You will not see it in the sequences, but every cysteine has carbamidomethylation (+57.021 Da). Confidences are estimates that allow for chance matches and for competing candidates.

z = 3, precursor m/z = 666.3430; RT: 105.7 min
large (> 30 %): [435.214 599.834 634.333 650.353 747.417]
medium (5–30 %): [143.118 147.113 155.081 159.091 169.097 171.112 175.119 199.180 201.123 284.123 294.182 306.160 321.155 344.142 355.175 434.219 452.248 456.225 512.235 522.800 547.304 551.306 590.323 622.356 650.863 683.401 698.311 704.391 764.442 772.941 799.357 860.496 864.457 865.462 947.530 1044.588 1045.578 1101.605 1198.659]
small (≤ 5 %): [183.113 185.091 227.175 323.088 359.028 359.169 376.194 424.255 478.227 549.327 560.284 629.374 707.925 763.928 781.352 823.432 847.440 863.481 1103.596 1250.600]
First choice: LDDPAWTPGPSLLSLQMR (very strong)
Elemental formula: C89H141N23O27S | Calculated mass: 1996.0088 Da | Mass error: -0.8 ppm | Matched intensity: 70% | Protein: DNA polymerase subunit gamma-1 (POLG, P54098) | Location: 580-597 | Protein's organism: Homo sapiens | Neutral mass: 1996.007 Da
Fragment annotation: 155.08: int(PG); 159.09: imm(W); 169.10: int(PA); 175.12: y1; 185.09: int(PS); 199.18: int(LL-CO); 201.12: a2; 227.18: int(LL); 284.12: int(DPA); 306.16: y2; 344.14: b3; 355.18: int(PAW); 359.17: int(AWT); 434.22: y3; 452.25: int(PGPSL); 456.23: int(PAWT); 512.24: b5; 522.80: y9^2; 547.30: y4; 551.31: y10^2; 599.83: y11^2; 634.33: y5; 650.35: y12^2; 698.31: b6; 747.42: y6; 781.35: b7-H2O; 799.36: b7; 860.50: y7; 947.53: y8; 1044.59: y9; 1101.61: y10; 1198.66: y11; 1250.60: b12

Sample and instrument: The sample is from Homo sapiens. Sample conditions: method: label-free. The peptides result from digestion with trypsin. Fragmented by HCD.